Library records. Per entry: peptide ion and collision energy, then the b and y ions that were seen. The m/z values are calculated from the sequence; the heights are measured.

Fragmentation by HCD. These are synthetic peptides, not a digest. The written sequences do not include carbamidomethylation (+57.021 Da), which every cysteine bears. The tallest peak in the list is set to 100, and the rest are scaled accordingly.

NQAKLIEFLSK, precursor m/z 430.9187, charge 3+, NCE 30
147.11[23] "y1",221.62[2] "b4++",
234.14[94] "y2",247.65[6] "y4++",
278.17[2] "b5++",334.71[1] "b6++",
347.23[44] "y3",368.72[2] "y6++",
442.24[8] "b4",489.31[2] "y8++",
494.30[73] "y4",555.32[9] "b5",
588.85[2] "y10++",623.34[100] "y5",
668.41[2] "b6",736.42[25] "y6",
849.51[9] "y7",977.60[2] "y8"

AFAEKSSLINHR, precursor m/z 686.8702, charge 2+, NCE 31
175.12[22] "y1",219.11[40] "b2",
290.15[31] "b3",312.18[9] "y2",
419.19[12] "b4",426.22[16] "y3",
477.78[23] "y8++",539.30[16] "y4",
542.30[16] "y9++",577.82[40] "y10++",
634.32[11] "b6",651.35[19] "y11++",
652.39[11] "y5",721.35[2] "b7",
739.42[35] "y6",826.45[100] "y7",
834.44[3] "b8",947.52[3] "b9",
954.55[41] "y8",1061.56[1] "b10",
1083.59[18] "y9",1154.63[18] "y10",
1198.62[4] "b11"

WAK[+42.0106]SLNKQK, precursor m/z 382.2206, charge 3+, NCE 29
147.11[28] "y1",259.16[5] "y4++",
275.17[21] "y2",359.22[9] "y6++",
403.27[17] "y3",428.23[7] "b3",
444.27[49] "y7++",479.79[87] "y8++",
515.26[6] "b4",517.31[38] "y4",
630.39[23] "y5",717.43[100] "y6"

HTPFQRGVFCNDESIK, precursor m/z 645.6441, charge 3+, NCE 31
147.11[14] "y1",239.11[53] "b2",
260.20[5] "y2",347.23[7] "y3",
476.27[8] "y4",591.30[1] "y5",
705.34[3] "y6",726.85[1] "y12++",
794.85[3] "b13++",800.38[2] "y13++",
838.37[5] "b14++",848.91[100] "y14++",
899.43[16] "y15++",1012.44[3] "y8"

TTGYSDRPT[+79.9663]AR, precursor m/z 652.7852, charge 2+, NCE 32
175.12[39] "y1",203.10[40] "b2",
246.16[100] "y2",260.12[12] "b3",
551.74[12] "y9++",625.25[20] "b6",
680.32[14] "y5",781.35[42] "b7",
882.38[22] "y7",1102.47[38] "y9"

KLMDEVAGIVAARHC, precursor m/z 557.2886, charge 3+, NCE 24
179.05[20] "y1",357.18[60] "y6++",
543.25[40] "y4",614.28[100] "y5",
713.35[60] "y6",714.84[60] "y13++",
746.41[20] "b14++",771.38[60] "y14++",
844.42[40] "b8",957.51[40] "b9"

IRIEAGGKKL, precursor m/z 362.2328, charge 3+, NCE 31
132.10[7] "y1",192.14[2] "b3++",
223.16[8] "y4++",251.67[25] "y5++",
256.66[17] "b4++",260.20[38] "y2",
270.19[61] "b2",287.19[22] "y6++",
292.18[2] "b5++",383.28[30] "b3",
388.29[7] "y3",445.31[13] "y4",
477.30[19] "b9++",486.30[85] "y9++",
502.33[49] "y5",512.32[100] "b4",
573.37[23] "y6",583.36[15] "b5",
640.38[7] "b6",697.40[10] "b7",
702.41[4] "y7",825.49[15] "b8"

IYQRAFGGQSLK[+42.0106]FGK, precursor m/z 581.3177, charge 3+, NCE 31
147.11[4] "y1",204.13[16] "y2",
277.15[5] "b2",317.70[2] "y5++",
351.20[29] "y3",521.31[23] "y4",
561.31[4] "b4",632.35[5] "b5",
634.39[10] "y5",669.37[9] "y12++",
721.42[31] "y6",733.40[69] "y13++",
779.42[8] "b6",814.93[100] "y14++",
836.44[6] "b7",849.48[2] "y7",
893.46[12] "b8",906.50[3] "y8",
963.53[10] "y9",1021.52[5] "b9",
1108.55[6] "b10",1110.59[2] "y10",
1181.63[2] "y11",1221.64[2] "b11"

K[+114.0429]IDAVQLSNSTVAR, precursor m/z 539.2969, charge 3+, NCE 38
175.12[65] "y1",246.16[14] "y2",
321.18[8] "b5++",345.22[23] "y3",
356.23[15] "b2",446.27[18] "y4",
471.26[10] "b3",533.30[56] "y5",
542.29[73] "b4",636.33[6] "b11++",
641.36[64] "b5",647.35[84] "y6",
734.38[100] "y7",769.42[44] "b6",
847.46[48] "y8"

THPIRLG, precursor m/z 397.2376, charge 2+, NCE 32
239.11[36] "b2",278.18[2] "y5++",
345.22[2] "y3",346.71[4] "y6++",
458.31[3] "y4",555.36[100] "y5"

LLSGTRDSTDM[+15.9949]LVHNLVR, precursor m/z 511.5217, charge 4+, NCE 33
175.12[23] "y1",227.18[24] "b2",
274.19[4] "y2",314.21[2] "b3",
319.69[46] "y5++",369.22[11] "y6++",
387.27[7] "y3",425.77[3] "y7++",
499.28[13] "y8++",501.31[45] "y4",
556.80[3] "y9++",558.29[3] "y14+++",
577.29[9] "y15+++",606.30[90] "y16+++",
607.32[3] "y10++",638.37[100] "y5",
644.00[29] "y17+++",650.84[2] "y11++",
653.82[10] "b12++",708.35[3] "y12++",
737.44[36] "y6",828.90[3] "b15++",
850.53[6] "y7",865.44[4] "y15++",
908.95[2] "y16++",1193.55[2] "b11"